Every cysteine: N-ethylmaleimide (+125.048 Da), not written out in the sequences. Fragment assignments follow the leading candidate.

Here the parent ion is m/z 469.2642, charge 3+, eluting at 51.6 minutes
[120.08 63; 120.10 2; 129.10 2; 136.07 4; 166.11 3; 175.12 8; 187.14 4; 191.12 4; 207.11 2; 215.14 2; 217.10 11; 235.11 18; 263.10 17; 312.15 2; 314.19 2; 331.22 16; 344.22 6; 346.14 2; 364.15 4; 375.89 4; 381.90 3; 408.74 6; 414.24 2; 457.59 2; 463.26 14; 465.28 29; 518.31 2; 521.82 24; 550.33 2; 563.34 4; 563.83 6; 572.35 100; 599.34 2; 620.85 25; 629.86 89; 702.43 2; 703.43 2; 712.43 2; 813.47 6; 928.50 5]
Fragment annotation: 120.08 F immonium, 166.11 y2++, 175.12 y1, 187.14 int TL-CO, 215.14 int TL, 235.11 a2, 263.10 b2, 314.19 y2-NH3, 331.22 y2, 344.22 y5++, 346.14 b3-H2O, 364.15 b3, 381.90 y9+++, 408.74 y6++, 463.26 precursor-H2O+++, 465.28 y7++, 521.82 y8++, 563.34 y9-H2O++, 563.83 y9-NH3++, 572.35 y9++, 620.85 y10-H2O++, 629.86 y10++
Proposed sequence: FDTLIEKIDRR (50%); FDTLLEKIDRR (50%)
Leucine and isoleucine cannot be told apart here.

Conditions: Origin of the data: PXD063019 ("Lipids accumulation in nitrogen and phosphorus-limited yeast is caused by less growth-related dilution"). Species in the dataset: Yarrowia lipolytica and Rhodotorula toruloides. Recorded for this sample: strain: IFO0880; material: cells; method: label-free data-dependent acquisition, Orbitrap Fusion Lumos. Enzymatic digestion was performed using trypsin. Fragmented using HCD.